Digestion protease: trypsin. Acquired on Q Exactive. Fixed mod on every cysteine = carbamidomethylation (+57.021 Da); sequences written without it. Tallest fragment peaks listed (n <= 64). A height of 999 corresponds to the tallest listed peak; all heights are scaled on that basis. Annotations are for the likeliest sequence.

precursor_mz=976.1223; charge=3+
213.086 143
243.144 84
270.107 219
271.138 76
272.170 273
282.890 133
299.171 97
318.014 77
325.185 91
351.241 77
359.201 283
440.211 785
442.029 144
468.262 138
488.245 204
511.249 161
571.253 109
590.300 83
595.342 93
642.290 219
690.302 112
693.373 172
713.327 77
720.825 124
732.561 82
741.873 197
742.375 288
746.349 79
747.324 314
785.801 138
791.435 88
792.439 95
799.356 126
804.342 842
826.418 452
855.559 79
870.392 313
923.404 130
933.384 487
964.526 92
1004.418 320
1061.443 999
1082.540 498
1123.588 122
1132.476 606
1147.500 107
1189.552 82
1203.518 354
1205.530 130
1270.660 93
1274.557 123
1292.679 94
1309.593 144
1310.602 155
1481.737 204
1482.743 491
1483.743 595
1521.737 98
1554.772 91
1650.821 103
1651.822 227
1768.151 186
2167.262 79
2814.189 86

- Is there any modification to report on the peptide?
  No, there is none to report.

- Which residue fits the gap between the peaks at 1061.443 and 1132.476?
  The difference is 71.033, which corresponds to alanine (A), residue mass 71.037.

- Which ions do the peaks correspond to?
  272.170 -> y2, 359.201 -> y3, 488.245 -> y4, 690.302 -> y6, 747.324 -> y7, 804.342 -> y8, 933.384 -> y9, 1004.418 -> y10, 1061.443 -> y11, 1132.476 -> y12, 1203.518 -> y13, 1274.557 -> y14, 595.342 -> b6, 826.418 -> b9, 1082.540 -> b13, 1292.679 -> b15, 1521.737 -> b18, 270.107 -> PGD internal, 271.138 -> AAAG internal, 325.185 -> PLGG internal, 440.211 -> PGDLG internal, 571.253 -> PLGGDM internal

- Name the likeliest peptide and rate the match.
  VLPGDLGSSGGAAPLGGDMAAAGAEGGSDESPR (very strong)

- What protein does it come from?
  BCL2-associated athanogene 6 (BAG6, A0A671W2E7), residues 1066 to 1098.

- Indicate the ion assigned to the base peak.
  m/z: 1061.443 | Ion: y11 | Description: the last 11 residues (GAEGGSDESPR), charge 1+

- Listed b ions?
  b6, b9, b13, b15 and b18.